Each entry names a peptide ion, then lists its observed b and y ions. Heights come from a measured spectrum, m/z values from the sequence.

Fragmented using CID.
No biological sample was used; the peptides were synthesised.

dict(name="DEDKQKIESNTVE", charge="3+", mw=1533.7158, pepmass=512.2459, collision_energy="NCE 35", m_z=np.array([148.060, 245.077, 247.129, 348.177, 360.104, 429.222, 460.240, 488.199, 493.743, 524.269, 537.259, 549.251, 588.317, 594.281, 616.257, 644.804, 645.830, 678.294, 694.339, 710.352, 744.352, 791.378, 857.436, 919.473, 986.479, 1073.511, 1187.554]), int=np.array([5, 1, 1, 1, 1, 1, 1, 1, 1, 1, 1, 1, 1, 1, 1, 15, 11, 1, 100, 1, 1, 1, 1, 1, 1, 1, 1]), assignment=["y1", "b2", "y2", "y3", "b3", "b7^2", "y8^2", "b4", "b8^2", "y9^2", "b9^2", "y5", "y10^2", "b10^2", "b5", "b11^2", "y11^2", "y6", "b12^2", "y12^2", "b6", "y7", "b7", "y8", "b8", "b9", "b10"])

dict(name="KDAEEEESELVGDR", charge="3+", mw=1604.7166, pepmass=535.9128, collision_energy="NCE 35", m_z=np.array([158.087, 175.119, 223.622, 244.129, 280.164, 287.129, 290.146, 315.166, 344.685, 347.167, 351.651, 388.201, 416.172, 444.209, 446.236, 452.722, 459.688, 517.243, 524.209, 559.320, 573.251, 580.751, 581.765, 630.286, 646.286, 658.796, 681.805, 688.362, 702.294, 716.310, 739.318, 775.394, 831.337, 904.437, 918.369, 1033.480, 1047.411, 1160.495, 1162.522]), int=np.array([1, 2, 1, 1, 5, 1, 6, 1, 1, 76, 1, 3, 3, 2, 41, 1, 3, 2, 20, 16, 2, 56, 6, 100, 1, 11, 1, 3, 2, 4, 1, 2, 3, 1, 1, 2, 6, 3, 1]), assignment=["b3^2", "y1", "y4^2", "b2", "y5^2", "b5^2", "y2", "b3", "y6^2", "y3", "b6^2", "y7^2", "b7^2", "b4", "y4", "y8^2", "b8^2", "y9^2", "b9^2", "y5", "b5", "b10^2", "y10^2", "b11^2", "y11^2", "b12^2", "y12^2", "y6", "b6", "b13^2", "y13^2", "y7", "b7", "y8", "b8", "y9", "b9", "b10", "y10"])

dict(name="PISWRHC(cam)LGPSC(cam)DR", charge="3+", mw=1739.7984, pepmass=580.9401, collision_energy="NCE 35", m_z=np.array([175.119, 211.144, 269.108, 290.146, 298.176, 317.634, 320.682, 346.145, 389.211, 450.177, 469.227, 525.769, 537.209, 551.232, 554.279, 602.806, 629.282, 634.261, 640.357, 646.322, 691.283, 722.322, 726.337, 765.838, 777.415, 783.851, 804.367, 822.380, 937.446, 964.398, 1050.530, 1101.456, 1107.552, 1204.604, 1451.667]), int=np.array([2, 4, 1, 1, 2, 2, 1, 1, 2, 1, 9, 15, 4, 5, 11, 1, 3, 8, 1, 1, 13, 8, 1, 100, 3, 10, 4, 12, 1, 1, 1, 1, 1, 1, 1]), assignment=["y1", "b2", "y4^2", "y2", "b3", "y5^2", "b5^2", "y6^2", "b6^2", "y3", "b7^2", "b8^2", "y4", "y9^2", "b9^2", "b10^2", "y10^2", "y5", "b5", "b11^2", "y6", "y11^2", "b12^2", "y12^2", "b6", "b13^2", "y7", "y13^2", "b7", "y8", "b8", "y9", "b9", "b10", "b12"])